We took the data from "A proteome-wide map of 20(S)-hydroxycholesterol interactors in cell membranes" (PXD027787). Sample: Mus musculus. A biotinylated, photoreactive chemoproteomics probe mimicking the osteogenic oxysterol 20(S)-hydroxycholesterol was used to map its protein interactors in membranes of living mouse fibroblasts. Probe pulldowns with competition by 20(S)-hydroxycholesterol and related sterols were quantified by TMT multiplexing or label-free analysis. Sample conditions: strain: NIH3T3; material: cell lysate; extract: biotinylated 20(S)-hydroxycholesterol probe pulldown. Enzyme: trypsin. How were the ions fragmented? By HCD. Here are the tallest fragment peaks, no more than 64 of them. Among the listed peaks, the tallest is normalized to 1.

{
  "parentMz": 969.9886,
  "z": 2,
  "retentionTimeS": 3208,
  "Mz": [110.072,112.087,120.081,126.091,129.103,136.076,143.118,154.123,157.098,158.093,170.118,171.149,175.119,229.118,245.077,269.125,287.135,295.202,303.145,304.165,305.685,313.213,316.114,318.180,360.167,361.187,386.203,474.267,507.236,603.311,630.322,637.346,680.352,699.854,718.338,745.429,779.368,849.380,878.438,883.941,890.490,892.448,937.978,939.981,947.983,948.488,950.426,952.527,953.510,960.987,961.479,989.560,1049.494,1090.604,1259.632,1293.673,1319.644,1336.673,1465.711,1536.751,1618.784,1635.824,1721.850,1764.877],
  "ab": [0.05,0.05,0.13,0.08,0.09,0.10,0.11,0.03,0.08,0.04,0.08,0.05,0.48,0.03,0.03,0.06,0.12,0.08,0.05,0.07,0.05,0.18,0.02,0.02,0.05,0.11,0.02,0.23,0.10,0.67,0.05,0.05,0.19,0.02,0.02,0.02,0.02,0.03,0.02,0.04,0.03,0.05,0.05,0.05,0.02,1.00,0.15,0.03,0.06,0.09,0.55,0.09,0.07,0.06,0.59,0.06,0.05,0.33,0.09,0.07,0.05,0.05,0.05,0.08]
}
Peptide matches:
1. [Carbamyl]-LFGYRPLVTMDEAVER (90%)
Molecular formula: C86H135N23O26S; Monoisotopic mass: 1937.9669 Da; Explained intensity: 66%; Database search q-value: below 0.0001; Neutral mass: 1937.963 Da
Fragment annotation: 112.087 (imm(R-NH3)), 120.081 (imm(F)), 129.103 (a1), 136.076 (imm(Y)), 157.098 (b1), 158.093 (y1-NH3), 175.119 (y1), 229.118 (int. VE), 245.077 (int. DE), 287.135 (y2-NH3), 304.165 (b2), 316.114 (int. DEA), 361.187 (b3), 386.203 (y3-NH3), 474.267 (y4), 603.311 (y5), 630.322 (y11^2+), 680.352 (b5), 699.854 (y12-NH3^2+), 718.338 (y6), 849.380 (y7), 890.490 (b7), 950.426 (y8), 960.987 (precursor-H2O^2+), 961.479 (precursor-NH3^2+), 989.560 (b8), 1049.494 (y9), 1090.604 (b9), 1259.632 (y11), 1319.644 (b11-NH3), 1336.673 (b11), 1465.711 (b12), 1536.751 (b13), 1618.784 (b14-NH3), 1635.824 (b14), 1764.877 (b15)